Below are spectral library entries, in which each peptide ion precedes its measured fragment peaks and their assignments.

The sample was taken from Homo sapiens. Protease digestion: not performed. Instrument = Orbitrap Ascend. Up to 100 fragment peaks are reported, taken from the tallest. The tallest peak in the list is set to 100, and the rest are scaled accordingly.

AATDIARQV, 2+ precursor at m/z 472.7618
111.044	3	?
115.086	13	a2
118.086	5	y1
129.102	8	?
132.102	3	?
133.086	7	?
136.076	3	?
141.066	6	?
143.081	7	b2
155.082	3	?
159.076	7	?
159.113	6	?
171.076	6	?
171.113	3	?
173.092	7	?
177.087	3	?
187.072	10	?
187.108	3	?
189.087	6	?
195.123	2	?
198.124	3	?
199.072	4	?
199.108	2	?
201.088	5	?
201.124	4	?
205.118	17	?
209.092	2	?
212.103	2	?
217.082	9	?
226.082	2	?
226.119	2	b3-18
227.102	2	?
228.134	6	y2-18
229.119	4	y2-17
244.093	2	?
244.130	5	b3
251.106	2	?
260.197	2	?
270.109	3	int ATD-18
287.150	2	?
288.120	2	int ATD
293.688	2	y5^2
300.156	3	int DIA
314.168	4	?
315.130	2	?
322.180	14	?
323.135	3	?
330.167	2	int TDI
341.146	6	b4-18
359.156	7	b4
373.234	2	?
374.214	3	?
385.220	2	y3-17
402.248	7	y3
405.218	2	b8-18^2
405.708	2	b8-17^2
411.223	3	?
432.258	4	?
439.183	3	?
442.235	7	?
444.245	2	?
454.245	4	?
454.277	3	?
464.256	2	?
469.287	2	int IARQ
529.313	4	?
544.284	4	?
546.298	8	?
557.307	4	?
586.368	59	y5
614.327	4	?
623.245	3	?
624.237	5	?
641.253	4	?
643.354	26	?
644.356	100	?
684.373	4	y6-17
685.365	6	?
686.350	5	?
694.314	5	?
699.374	3	b7
700.386	2	?
701.394	56	y6
713.388	4	?
722.314	6	?
723.307	2	?
727.414	3	?
740.324	7	?
757.443	13	?
784.430	14	y7-18
785.418	4	y7-17
796.421	3	?
802.442	65	y7
809.342	4	?
812.428	6	?
827.443	3	b8
855.470	28	y8-18
873.480	4	y8
911.503	7	?
926.508	19	?
Confidence: very strong, 99%

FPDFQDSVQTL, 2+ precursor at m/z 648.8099
111.931	4	?
120.081	21	Imm-F
125.349	4	?
129.066	4	?
129.102	21	?
132.081	4	?
132.102	38	y1
136.076	31	?
145.505	3	?
159.092	30	?
166.087	3	?
170.060	9	?
177.113	3	?
184.074	11	?
184.109	6	?
185.092	6	int PD-28
187.087	5	?
187.145	12	?
205.461	4	?
212.103	13	int QT-18
213.087	24	int PD
215.139	16	y2-18
217.134	6	a2
228.135	8	int VQ
230.114	9	int QT
233.150	100	y2
235.144	29	?
239.103	5	?
240.135	5	?
242.150	13	?
243.134	11	?
259.123	12	?
263.139	7	?
265.164	8	?
269.163	5	?
280.166	8	?
298.119	5	?
298.176	6	?
320.992	4	?
325.189	7	?
326.171	21	?
327.202	4	?
333.156	8	?
343.199	26	y3-18
360.155	20	b3
361.208	6	y3
372.663	4	?
377.184	6	?
391.162	8	int DFQ
405.213	6	?
410.172	9	?
412.184	5	?
418.685	6	?
428.715	8	?
449.146	5	?
459.707	5	?
479.230	8	?
488.213	27	int PDFQ
505.703	1	?
507.230	6	?
583.269	7	?
583.759	5	?
585.229	5	?
586.292	6	?
600.334	6	?
603.242	42	int PDFQD
608.818	13	?
631.793	4	?
635.281	10	b5
655.245	5	?
672.264	8	?
691.281	5	?
697.320	7	?
750.306	37	b6
771.333	16	?
789.344	7	?
810.345	8	?
819.329	46	b7-18
837.342	56	b7
850.314	11	?
851.308	17	?
908.419	12	a8
918.401	56	b8-18
936.412	48	b8
953.435	23	?
962.218	6	?
1009.386	15	?
1034.439	26	?
1037.388	15	?
1047.452	10	b9-17
1064.469	62	b9
1115.787	6	?
1131.530	22	y10-18
1261.580	29	?
1278.601	33	?
Confidence: very strong, 99%

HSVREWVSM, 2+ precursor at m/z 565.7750
110.071	23	Imm-H
120.081	2	?
129.066	1	?
129.103	2	?
132.102	2	?
132.951	1	?
133.032	1	?
135.035	3	?
136.076	6	?
150.058	5	y1
155.081	1	?
159.092	2	Imm-W
165.055	2	?
173.092	3	?
173.129	1	?
182.081	2	?
184.074	2	?
187.108	1	int SV
191.085	1	?
197.103	3	a2
201.087	3	?
207.112	1	?
219.134	2	?
222.919	1	?
225.099	6	b2
237.077	2	?
237.091	15	y2
237.105	2	?
243.134	2	?
252.384	1	?
259.122	2	?
271.643	1	?
279.121	2	?
305.158	2	b5^2
313.297	1	?
332.414	1	?
367.697	1	?
424.729	4	?
438.726	4	b7-18^2
492.117	1	?
500.752	1	?
502.631	1	?
509.177	2	?
509.254	2	?
517.292	4	?
556.821	2	?
572.891	1	?
609.311	3	b5
647.213	1	?
673.424	2	?
693.322	3	?
765.400	2	?
767.404	15	?
795.389	34	b6
862.445	3	?
866.465	28	a7
877.424	2	?
894.459	51	b7
906.349	2	?
906.451	14	y7
963.484	16	b8-18
981.489	37	b8
993.484	47	y8
999.493	4	?
1003.466	8	?
1094.521	4	?
1112.530	51	?
1129.645	47	?
1130.539	100	prec
Confidence: very strong, 99%

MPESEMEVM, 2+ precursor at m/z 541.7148
110.072	4	?
118.086	3	?
119.049	8	?
120.081	20	?
123.044	11	?
129.102	10	?
130.050	4	?
132.102	5	?
133.032	33	?
136.062	4	?
136.076	66	?
140.071	3	?
147.044	10	?
150.059	54	y1
157.098	5	?
165.055	45	?
166.086	6	?
169.134	9	?
171.113	2	?
173.092	3	?
182.081	82	?
183.113	6	?
183.149	15	?
184.073	3	?
187.146	3	?
197.129	8	?
201.106	3	a2
201.123	6	?
203.103	10	?
206.026	3	?
211.145	7	?
215.140	4	?
227.103	10	?
229.101	4	b2
229.118	10	?
230.151	4	?
231.099	11	?
233.130	3	?
237.124	5	?
242.150	4	?
243.134	4	?
249.127	16	y2
261.091	5	?
286.177	10	?
295.166	8	?
296.125	4	?
298.178	3	?
314.135	10	?
315.168	4	?
336.674	3	?
337.175	4	?
348.125	3	?
358.143	6	b3
359.193	4	?
373.136	4	?
385.200	8	?
392.219	18	?
425.167	4	?
443.178	11	?
459.739	12	?
472.276	7	?
479.251	9	?
492.249	3	?
492.314	4	?
498.221	5	?
523.289	4	?
524.277	4	?
527.783	6	?
556.208	10	b5-18
574.218	31	b5
603.320	17	?
629.263	10	?
672.339	64	?
683.387	5	?
685.247	5	?
690.349	95	?
703.263	20	?
705.259	21	b6
723.267	4	?
736.278	4	?
741.282	4	?
757.277	6	?
758.300	10	?
768.475	17	?
787.404	16	?
796.469	36	?
802.332	11	?
806.309	7	a7
816.294	9	b7-18
816.391	12	?
817.308	4	?
821.414	9	?
834.302	77	b7
853.452	8	?
872.497	9	?
882.479	19	?
900.488	100	?
918.470	11	?
933.368	9	b8
1083.246	8	?
Confidence: very strong, 99%